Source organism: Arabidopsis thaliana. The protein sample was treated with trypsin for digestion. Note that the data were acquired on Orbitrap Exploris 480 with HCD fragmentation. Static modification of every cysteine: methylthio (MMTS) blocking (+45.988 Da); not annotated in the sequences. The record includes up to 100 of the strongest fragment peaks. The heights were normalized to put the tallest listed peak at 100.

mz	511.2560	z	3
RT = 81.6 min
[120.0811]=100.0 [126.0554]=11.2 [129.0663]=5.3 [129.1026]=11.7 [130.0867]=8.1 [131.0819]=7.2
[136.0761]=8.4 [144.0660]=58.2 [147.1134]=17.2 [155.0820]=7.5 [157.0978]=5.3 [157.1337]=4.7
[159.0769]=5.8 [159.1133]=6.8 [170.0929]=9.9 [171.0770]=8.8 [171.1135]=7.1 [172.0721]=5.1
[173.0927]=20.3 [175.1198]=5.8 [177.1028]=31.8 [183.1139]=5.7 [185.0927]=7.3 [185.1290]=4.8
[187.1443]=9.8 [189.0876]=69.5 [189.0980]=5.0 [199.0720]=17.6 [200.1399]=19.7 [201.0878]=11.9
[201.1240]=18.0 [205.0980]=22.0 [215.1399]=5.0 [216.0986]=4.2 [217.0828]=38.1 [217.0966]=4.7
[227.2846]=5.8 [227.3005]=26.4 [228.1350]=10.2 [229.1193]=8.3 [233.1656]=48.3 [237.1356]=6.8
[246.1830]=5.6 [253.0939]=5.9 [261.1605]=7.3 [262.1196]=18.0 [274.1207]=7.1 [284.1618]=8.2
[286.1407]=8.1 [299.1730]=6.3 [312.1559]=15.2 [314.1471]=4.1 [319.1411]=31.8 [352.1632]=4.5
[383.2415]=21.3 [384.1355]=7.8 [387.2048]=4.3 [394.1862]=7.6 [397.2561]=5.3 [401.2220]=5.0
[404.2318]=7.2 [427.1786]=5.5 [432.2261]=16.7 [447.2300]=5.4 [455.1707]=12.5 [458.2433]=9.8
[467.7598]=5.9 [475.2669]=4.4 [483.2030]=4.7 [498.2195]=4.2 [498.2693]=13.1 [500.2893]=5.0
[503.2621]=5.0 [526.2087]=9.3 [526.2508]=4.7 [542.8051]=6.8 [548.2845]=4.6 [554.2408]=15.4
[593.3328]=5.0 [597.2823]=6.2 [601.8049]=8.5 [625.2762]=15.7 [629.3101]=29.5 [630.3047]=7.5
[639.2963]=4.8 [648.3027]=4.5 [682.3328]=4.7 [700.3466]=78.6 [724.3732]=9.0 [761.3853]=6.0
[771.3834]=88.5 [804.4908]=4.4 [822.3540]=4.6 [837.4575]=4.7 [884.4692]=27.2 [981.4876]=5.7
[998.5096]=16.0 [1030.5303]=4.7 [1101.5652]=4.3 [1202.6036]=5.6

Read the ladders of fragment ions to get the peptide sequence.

Precursor m/z 511.2560, charge 3+, neutral mass 1530.746 Da.

Reading from the C-terminal end, the y series starts at water plus a proton (19.018):
y1 147.1134: +128.0956 = K
y2 246.1830: +99.0696 = V
y3 383.2415: +137.0585 = H
y4 498.2693: +115.0278 = D
y5 629.3101: +131.0408 = M
y6 700.3466: +71.0365 = A
y7 771.3834: +71.0368 = A
y8 884.4692: +113.0858 = L/I
y9 998.5096: +114.0404 = N
y11 1202.6036: +204.0940 = perhaps F + G (order unknown)
Intact peptide (MH+) less the final y ion: 329.15 = an open gap

b series, reading in from the N-terminus, initial value a proton (1.007):
b2 217.0828: +216.0755 = perhaps D + T, or E + S (order unknown)
b(n) 648.3027: +431.2199 = an open gap
b(n) 761.3853: +113.0826 = L/I

From b 217.0828, y 1202.6036 and the neutral mass: 113.07 = L/I

From these steps alone: [216.0755 Da]L[204.0940 Da]NLAAMDHVK. Each L may be isoleucine.

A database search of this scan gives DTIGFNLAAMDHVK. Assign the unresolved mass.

DT weighs 216.075, for the gap of 216.0755.
GF weighs 204.090, for the gap of 204.0940.
The peptide's calculated mass is 1530.750 Da.

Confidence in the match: 99%
Ions assigned: 120.0811 immonium F | 129.1026 y1-H2O | 130.0867 y1-NH3 | 147.1134 y1 | 157.1337 int LA-CO | 171.1135 int IG | 177.1028 int GF-CO | 185.1290 int LA | 187.1443 int TI-CO | 189.0876 a2 | 199.0720 b2-H2O | 200.1399 int NL-CO | 205.0980 int GF | 215.1399 int TI | 217.0828 b2 | 228.1350 int NL | 237.1356 int HV | 246.1830 y2 | 253.0939 int DH | 262.1196 int FN | 274.1207 int AAM | 299.1730 int NLA | 312.1559 b3-H2O | 319.1411 int GFN | 352.1632 int DHV | 383.2415 y3 | 384.1355 int MDH | 387.2048 int LAAM | 432.2261 int IGFN | 455.1707 int AMDH | 483.2030 int MDHV | 498.2693 y4 | 601.8049 y11^2 | 629.3101 y5 | 648.3027 b6 | 682.3328 y6-H2O | 700.3466 y6 | 761.3853 b7 | 771.3834 y7 | 884.4692 y8 | 981.4876 y9-NH3 | 998.5096 y9 | 1202.6036 y11